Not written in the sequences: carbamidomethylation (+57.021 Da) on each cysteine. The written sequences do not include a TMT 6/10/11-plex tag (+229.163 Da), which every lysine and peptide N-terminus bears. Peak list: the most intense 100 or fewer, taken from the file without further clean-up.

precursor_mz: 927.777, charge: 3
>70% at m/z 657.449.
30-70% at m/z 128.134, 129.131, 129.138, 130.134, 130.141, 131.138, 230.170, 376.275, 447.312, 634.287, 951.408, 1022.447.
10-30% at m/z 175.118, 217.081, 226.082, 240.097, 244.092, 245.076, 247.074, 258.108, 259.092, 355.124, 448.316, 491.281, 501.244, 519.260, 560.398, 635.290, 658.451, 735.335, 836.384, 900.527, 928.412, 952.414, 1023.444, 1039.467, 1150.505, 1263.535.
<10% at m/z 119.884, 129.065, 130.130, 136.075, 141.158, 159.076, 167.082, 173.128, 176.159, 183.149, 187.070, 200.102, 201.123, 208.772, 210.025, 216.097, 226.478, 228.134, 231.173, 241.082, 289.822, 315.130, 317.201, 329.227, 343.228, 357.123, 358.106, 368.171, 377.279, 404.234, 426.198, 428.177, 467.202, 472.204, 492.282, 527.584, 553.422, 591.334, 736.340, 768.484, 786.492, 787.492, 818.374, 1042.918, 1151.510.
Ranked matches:
1. SSDDTTDAQMDEQDLNEPLAK (confidence 0.99)
Explained intensity: 82% | Bonds covered: 15 of 20 | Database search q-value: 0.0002 | Source protein: Sarcolemmal membrane-associated protein (SLMAP, Q14BN4) | Taxon: Homo sapiens | Neutral mass: 2780.309 Da
Fragment assignments:
mz,ion
376.28,y1
447.31,y2
560.40,y3
657.45,y4
329.23,y4++
786.49,y5
900.53,y6
317.20,b1
404.23,b2
519.26,b3
634.29,b4
735.34,b5
836.38,b6
951.41,b7
1022.45,b8
1150.51,b9
768.48,y5-H2O
818.37,b6-H2O
1263.54,b10-H2O
159.08,int DA-CO
187.07,int DA
200.10,int AQ
216.10,int QD-CO
217.08,int DT
228.13,int LN
240.10,int EQ-H2O
244.09,int QD
245.08,int DE
247.07,int MD
258.11,int EQ
315.13,int DAQ
472.20,int DLNE
230.17,cleaved tag
128.13,tag reporter
129.13,tag reporter
129.14,tag reporter
130.13,tag reporter
130.13,tag reporter
130.14,tag reporter
131.14,tag reporter
231.17,cleaved tag isotope
377.28,y1 isotope
448.32,y2 isotope
635.29,b4 isotope
658.45,y4 isotope
736.34,b5 isotope
787.49,y5 isotope
952.41,b7 isotope
1023.44,b8 isotope
1151.51,b9 isotope

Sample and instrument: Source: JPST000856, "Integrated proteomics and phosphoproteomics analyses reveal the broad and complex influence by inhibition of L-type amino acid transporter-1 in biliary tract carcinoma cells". In terms of species, the sample is from Homo sapiens. Sample conditions: strain: KKU-213; material: biliary tract cancer cells; extract: whole proteome. Digestion enzyme: trypsin. MS used: Q Exactive.